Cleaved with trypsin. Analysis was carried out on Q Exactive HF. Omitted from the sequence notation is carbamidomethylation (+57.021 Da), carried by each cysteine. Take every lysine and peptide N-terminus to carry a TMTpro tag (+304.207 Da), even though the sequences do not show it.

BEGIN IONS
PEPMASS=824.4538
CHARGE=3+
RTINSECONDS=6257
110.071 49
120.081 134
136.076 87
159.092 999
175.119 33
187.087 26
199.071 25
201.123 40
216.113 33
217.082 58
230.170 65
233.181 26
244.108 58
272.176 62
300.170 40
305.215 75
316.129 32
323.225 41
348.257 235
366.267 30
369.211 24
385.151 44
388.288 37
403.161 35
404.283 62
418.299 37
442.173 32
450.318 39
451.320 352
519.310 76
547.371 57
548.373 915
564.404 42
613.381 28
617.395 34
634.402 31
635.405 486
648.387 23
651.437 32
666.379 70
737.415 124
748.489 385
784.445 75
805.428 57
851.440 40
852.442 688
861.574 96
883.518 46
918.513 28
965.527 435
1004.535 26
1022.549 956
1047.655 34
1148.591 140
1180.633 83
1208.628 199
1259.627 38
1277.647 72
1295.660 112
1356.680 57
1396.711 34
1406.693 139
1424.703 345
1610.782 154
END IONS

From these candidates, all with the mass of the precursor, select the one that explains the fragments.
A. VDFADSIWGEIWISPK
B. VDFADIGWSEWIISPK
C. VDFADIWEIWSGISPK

VDFADIGWSEWIISPK, choice B.

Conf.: 0.99
Interpreted peaks:
y1	451.320
y2	548.373
y3	635.405
y4	748.489
y5	861.574
y6	1047.655
b1	404.283
b2	519.310
b3	666.379
b4	737.415
b5	852.442
b6	965.527
b7	1022.549
b8	1208.628
b9	1295.660
b10	1424.703
b11	1610.782
y3-H2O	617.395
b7-H2O	1004.535
b9-H2O	1277.647
b10-H2O	1406.693
a8	1180.633
a10	1396.711
SE-H2O internal	199.071
IS internal	201.123
GW-CO internal	216.113
SE internal	217.082
GW internal	244.108
WI-CO internal	272.176
WI internal	300.170
EW internal	316.129
WSE-H2O internal	385.151
WSE internal	403.161
immonium F	120.081
immonium W	159.092
tag ion	305.215